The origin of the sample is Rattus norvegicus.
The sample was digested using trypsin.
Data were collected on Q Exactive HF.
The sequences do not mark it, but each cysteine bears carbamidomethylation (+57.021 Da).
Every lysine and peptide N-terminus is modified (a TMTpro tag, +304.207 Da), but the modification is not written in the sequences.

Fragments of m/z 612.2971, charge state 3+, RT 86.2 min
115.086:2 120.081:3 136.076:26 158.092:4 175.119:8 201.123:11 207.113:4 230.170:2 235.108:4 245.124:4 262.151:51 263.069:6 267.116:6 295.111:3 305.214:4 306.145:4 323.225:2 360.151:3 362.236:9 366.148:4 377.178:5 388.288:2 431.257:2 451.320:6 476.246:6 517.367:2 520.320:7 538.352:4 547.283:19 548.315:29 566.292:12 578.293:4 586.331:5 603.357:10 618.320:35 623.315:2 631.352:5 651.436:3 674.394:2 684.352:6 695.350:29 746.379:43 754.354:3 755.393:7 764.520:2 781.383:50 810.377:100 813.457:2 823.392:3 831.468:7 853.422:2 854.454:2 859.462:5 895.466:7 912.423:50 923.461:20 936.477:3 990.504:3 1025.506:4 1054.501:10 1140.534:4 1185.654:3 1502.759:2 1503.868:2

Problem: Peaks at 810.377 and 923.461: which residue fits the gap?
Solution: Between the peaks lies a gap of 113.084, matching leucine or isoleucine (L/I), for which the residue mass is 113.084.

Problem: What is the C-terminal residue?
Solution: That is arginine (R).

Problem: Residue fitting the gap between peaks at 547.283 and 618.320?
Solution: With a residue mass of 71.037, alanine (A) matches the gap of 71.037.

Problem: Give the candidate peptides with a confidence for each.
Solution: GWM[Oxidation]DIMYAAVDSR
Estimated confidence: almost certain, 99%

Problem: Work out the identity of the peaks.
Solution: 136.076 imm Y, 158.092 y1-17, 175.119 y1, 207.113 YA-28 internal, 235.108 YA internal, 245.124 y2-17, 262.151 y2, 263.069 M[Oxidation]D internal, 267.116 MY-28 internal, 295.111 MY internal, 305.214 intact tag, 306.145 YAA internal, 360.151 y3-17, 362.236 b1, 366.148 MYA internal, 377.178 y3, 476.246 y4, 520.320 a2, 547.283 y5, 548.315 b2, 618.320 y6, 631.352 b3-64, 695.350 b3, 746.379 b4-64, 781.383 y7, 810.377 b4, 859.462 b5-64, 895.466 a5, 912.423 y8, 923.461 b5, 990.504 b6-64, 1025.506 y9, 1054.501 b6, 1140.534 y10